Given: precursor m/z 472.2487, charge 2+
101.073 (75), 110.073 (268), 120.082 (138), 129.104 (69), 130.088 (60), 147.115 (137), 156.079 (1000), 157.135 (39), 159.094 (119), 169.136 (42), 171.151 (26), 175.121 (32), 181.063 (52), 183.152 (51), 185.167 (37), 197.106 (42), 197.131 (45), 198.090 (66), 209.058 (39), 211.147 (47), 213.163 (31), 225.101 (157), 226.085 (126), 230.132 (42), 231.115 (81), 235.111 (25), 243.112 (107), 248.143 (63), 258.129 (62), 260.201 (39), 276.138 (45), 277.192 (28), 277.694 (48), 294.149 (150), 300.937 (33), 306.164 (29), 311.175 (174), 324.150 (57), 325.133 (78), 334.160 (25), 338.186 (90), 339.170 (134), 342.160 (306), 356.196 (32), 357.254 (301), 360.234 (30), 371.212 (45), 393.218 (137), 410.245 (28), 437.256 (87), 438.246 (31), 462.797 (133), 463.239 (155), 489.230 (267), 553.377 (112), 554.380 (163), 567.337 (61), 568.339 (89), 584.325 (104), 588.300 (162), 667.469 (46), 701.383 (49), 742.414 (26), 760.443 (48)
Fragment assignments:
m/z 156.079: y1
m/z 342.160: y2
m/z 489.230: y3
m/z 588.300: y4
m/z 701.383: y5
m/z 243.112: b2
m/z 356.196: b3
m/z 324.150: y2-H2O
m/z 225.101: b2-H2O
m/z 226.085: b2-NH3
m/z 338.186: b3-H2O
m/z 339.170: b3-NH3
m/z 437.256: b4-H2O
m/z 584.325: b5-H2O
m/z 101.073: a1
m/z 463.239: parent-H2O++
m/z 185.167: internal IV-CO
m/z 213.163: internal IV
m/z 306.164: internal FW-CO
m/z 334.160: internal FW
m/z 360.234: internal IVF
m/z 110.073: imm H
m/z 120.082: imm F
m/z 159.094: imm W
Peptide candidates:
1) QNIVFWH	99%
Calculated mass: 942.4712 Da
Mass error: +12.3 ppm
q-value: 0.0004
Precursor neutral mass: 942.483 Da
Termini: one end was not made by the enzyme
Order taken from the database: Q1-N2

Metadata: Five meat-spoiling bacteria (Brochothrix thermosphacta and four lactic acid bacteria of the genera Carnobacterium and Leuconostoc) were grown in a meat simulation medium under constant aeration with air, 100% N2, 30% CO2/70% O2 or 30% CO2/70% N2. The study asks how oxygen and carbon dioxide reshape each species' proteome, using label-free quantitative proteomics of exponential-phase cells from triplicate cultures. Experimental condition: material: bacterial cells; medium: meat simulation medium; time: exponential growth phase. Proteolysis: trypsin. Precursors were fragmented using HCD; instrument: Q Exactive HF-X.